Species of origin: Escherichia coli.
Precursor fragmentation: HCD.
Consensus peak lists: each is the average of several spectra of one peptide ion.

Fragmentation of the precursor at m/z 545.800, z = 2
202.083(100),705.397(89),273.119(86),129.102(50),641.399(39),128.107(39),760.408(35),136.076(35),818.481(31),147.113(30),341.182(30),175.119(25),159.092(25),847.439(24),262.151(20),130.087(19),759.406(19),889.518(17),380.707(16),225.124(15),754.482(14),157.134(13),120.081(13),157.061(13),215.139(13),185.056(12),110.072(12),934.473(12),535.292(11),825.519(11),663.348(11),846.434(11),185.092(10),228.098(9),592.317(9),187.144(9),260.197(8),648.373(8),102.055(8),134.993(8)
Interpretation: SNAIGLM[Oxidation]QLK
Confidence: 0.99
Alternatives: none
Modifications: oxidation on M7; Explained intensity: 55%; Bond coverage: 7 of 9; Source protein: Endo-type membrane-bound lytic murein transglycosylase A (emtA, P0C960); Residues: 75-84
Fragment assignments: [(147.113, "y1"), (260.197, "y2"), (535.292, "y4"), (648.373, "y5"), (705.397, "y6"), (818.481, "y7"), (889.518, "y8"), (202.083, "b2"), (273.119, "b3"), (129.102, "y1-H2O"), (130.087, "y1-NH3"), (641.399, "y6-CH4SO"), (754.482, "y7-CH4SO"), (825.519, "y8-CH4SO"), (185.056, "b2-NH3")]